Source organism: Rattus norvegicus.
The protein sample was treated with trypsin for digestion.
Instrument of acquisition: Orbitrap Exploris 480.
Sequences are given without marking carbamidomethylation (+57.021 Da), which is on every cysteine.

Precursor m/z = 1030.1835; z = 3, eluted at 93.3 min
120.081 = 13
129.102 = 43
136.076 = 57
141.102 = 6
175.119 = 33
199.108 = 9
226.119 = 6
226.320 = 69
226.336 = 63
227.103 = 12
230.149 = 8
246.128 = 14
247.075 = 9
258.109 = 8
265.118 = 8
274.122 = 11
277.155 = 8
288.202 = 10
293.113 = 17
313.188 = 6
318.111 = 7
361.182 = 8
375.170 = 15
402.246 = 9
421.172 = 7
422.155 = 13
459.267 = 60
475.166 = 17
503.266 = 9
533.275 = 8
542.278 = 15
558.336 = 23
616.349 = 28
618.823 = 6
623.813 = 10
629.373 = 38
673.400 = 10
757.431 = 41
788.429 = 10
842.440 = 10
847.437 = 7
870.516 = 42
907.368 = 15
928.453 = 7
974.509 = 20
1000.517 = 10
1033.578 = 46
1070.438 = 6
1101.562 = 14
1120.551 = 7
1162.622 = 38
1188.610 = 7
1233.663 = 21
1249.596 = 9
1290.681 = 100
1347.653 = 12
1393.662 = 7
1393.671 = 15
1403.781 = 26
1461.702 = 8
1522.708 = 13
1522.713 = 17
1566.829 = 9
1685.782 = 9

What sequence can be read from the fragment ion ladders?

The uncharged mass of the precursor at m/z 1030.1835 (3+) is 3087.529 Da.

y ions in order from the C-terminus, measured from water plus a proton (19.018):
y1 175.119: +156.101 = R
y2 288.202: +113.083 = L/I
y3 402.246: +114.044 = N
y4 459.267: +57.021 = G
y5 558.336: +99.069 = V
y6 629.373: +71.037 = A
y7 757.431: +128.058 = Q
y8 870.516: +113.085 = L/I
y9 1033.578: +163.062 = Y
y10 1162.622: +129.044 = E
y11 1233.663: +71.041 = A
y12 1290.681: +57.018 = G
y14 1566.829: +276.148 = a gap that fits L/I + Y (order open)
MH+ - last y ion: 1521.71 = a gap, not read here

Take a proton (1.007) as the start and read the b series from the N-terminus:
b2 274.122: +273.115 = a gap that fits C(+57.02) + L/I, or S + W (order open)
b3 375.170: +101.048 = T
b4 503.266: +128.096 = K
b5 616.349: +113.083 = L/I
b7 842.440: +226.091 = a gap that fits E + P (order open)
b9 1000.517: +158.077 = a gap that fits A + S, or G + T (order open)
b10 1101.562: +101.045 = T
b12 1393.671: +292.109 = a gap that fits E + Y (order open)
b13 1522.708: +129.037 = E
b14 1685.782: +163.074 = Y

Given the precursor mass, the b ion at 1685.782 and the y ion at 1290.681 break bonds that are 113.08 apart: L/I

These steps get as far as [gap 273.115]TKL[gap 226.091][gap 158.077]T[gap 292.109]EYLGAEYLQAVGNLR, leaving the gaps open. Each L may be isoleucine.

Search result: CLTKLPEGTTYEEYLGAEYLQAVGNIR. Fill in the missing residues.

273.115 Da is C(cam)L, whose residues add up to 273.115.
226.091 Da is PE, whose residues add up to 226.095.
158.077 Da is GT, whose residues add up to 158.069.
292.109 Da is YE, whose residues add up to 292.106.
The whole peptide comes to 3087.522 Da, against 3087.529 measured.

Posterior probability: 0.99
Fragment assignments: y12 (1290.681); y4 (459.267); immonium Y (136.076); y9 (1033.578); y8 (870.516); y7 (757.431); y10 (1162.622); y6 (629.373); y1 (175.119); b5 (616.349); y5 (558.336); y11 (1233.663); internal YE (293.113); b10-H2O++ (542.278); b12 (1393.671); b3 (375.170); a2 (246.128); b10 (1101.562); b13 (1522.708); internal YEE (422.155); internal PE (227.103); b2 (274.122); b11-H2O++ (623.813); y2 (288.202); b7 (842.440); b9 (1000.517); y14 (1566.829); y3 (402.246); internal PE-CO (199.108); b4 (503.266); b14 (1685.782); internal GAE (258.109); internal TK (230.149); internal YL (277.155); internal TY (265.118); internal GAEY (421.172); internal LQA (313.188)